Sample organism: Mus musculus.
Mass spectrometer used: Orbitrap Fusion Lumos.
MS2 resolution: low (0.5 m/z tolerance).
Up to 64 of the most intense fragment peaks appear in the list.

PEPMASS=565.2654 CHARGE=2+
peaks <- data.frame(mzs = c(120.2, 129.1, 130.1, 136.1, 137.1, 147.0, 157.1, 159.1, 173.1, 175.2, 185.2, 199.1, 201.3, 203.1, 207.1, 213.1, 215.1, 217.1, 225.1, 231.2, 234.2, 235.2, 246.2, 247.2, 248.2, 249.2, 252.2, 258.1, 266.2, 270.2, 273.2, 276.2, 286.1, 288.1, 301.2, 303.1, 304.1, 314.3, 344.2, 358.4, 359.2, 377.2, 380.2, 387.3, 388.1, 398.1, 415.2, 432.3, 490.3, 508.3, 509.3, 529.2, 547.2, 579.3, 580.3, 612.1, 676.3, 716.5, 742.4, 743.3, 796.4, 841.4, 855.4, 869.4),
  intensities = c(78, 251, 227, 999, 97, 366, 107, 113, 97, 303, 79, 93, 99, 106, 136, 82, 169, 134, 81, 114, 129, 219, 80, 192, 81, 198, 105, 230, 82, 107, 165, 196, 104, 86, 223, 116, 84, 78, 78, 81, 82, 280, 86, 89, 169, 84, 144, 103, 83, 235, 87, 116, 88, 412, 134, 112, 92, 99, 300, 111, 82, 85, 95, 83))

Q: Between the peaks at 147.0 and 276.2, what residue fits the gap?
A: The gap equals 129.2 and corresponds to glutamate (E), which has a residue mass of 129.0.

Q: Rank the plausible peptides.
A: [-17.0265]-QYLYAMTEK (high, 99%)

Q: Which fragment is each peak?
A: 136.1 (imm(Y)), 579.3 (y5), 147.0 (y1), 742.4 (y6), 377.2 (y3), 129.1 (y1-H2O), 508.3 (y4), 258.1 (b2-NH3 or y2-H2O), 276.2 (y2), 247.2 (a2), 388.1 (b3), 580.3 (y5 isotope), 743.3 (y6 isotope), 855.4 (y7), 509.3 (y4 isotope), 359.2 (y3-H2O)

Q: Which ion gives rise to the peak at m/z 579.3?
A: The peak at m/z 579.3 is the ion y5, which here means the last 5 residues (AMTEK), charge 1+.

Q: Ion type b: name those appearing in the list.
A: b3.

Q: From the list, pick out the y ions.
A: y1, y2, y3, y4, y5, y6 and y7.

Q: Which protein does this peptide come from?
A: Plexin-A1 (Plxna1, P70206), residues 495 to 503.